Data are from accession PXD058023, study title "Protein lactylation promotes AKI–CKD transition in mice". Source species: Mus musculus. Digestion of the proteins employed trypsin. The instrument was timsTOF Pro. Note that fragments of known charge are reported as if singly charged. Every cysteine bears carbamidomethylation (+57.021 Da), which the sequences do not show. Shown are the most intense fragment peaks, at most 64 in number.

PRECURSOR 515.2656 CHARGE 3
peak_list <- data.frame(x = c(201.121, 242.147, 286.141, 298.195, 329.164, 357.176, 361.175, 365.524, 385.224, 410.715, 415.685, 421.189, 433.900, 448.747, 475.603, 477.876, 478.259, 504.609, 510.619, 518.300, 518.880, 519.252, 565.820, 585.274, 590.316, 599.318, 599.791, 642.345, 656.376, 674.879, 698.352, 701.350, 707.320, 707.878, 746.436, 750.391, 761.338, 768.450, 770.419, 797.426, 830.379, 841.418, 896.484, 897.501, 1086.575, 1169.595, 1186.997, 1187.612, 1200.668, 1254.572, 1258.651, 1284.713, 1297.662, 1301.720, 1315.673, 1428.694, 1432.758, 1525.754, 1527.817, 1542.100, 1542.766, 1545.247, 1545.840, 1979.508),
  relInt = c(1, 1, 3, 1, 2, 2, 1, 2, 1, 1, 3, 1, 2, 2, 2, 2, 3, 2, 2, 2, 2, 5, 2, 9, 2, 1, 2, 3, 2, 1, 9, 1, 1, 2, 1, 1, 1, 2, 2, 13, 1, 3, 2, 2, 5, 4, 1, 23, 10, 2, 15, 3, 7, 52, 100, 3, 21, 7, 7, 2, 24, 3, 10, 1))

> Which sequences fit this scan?
DLGATW(+3.99)VVLGHSER
Confidence: probable

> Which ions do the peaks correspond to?
1315.673 (y12), 1187.612 (y10), 1258.651 (y11), 797.426 (y7), 698.352 (y6), 585.274 (y5), 1297.662 (y12-H2O), 1086.575 (y9), 1169.595 (y10-H2O), 286.141 (b3), 357.176 (b4), 448.747 (y8^2), 896.484 (y8), 242.147 (int(LGA)), 201.121 (a2)

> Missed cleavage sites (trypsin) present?
No missed sites.

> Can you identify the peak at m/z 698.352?
The signal at m/z 698.352 is annotated y6: the last 6 residues (LGHSER), charge 1+.

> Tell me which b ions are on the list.
b3 and b4.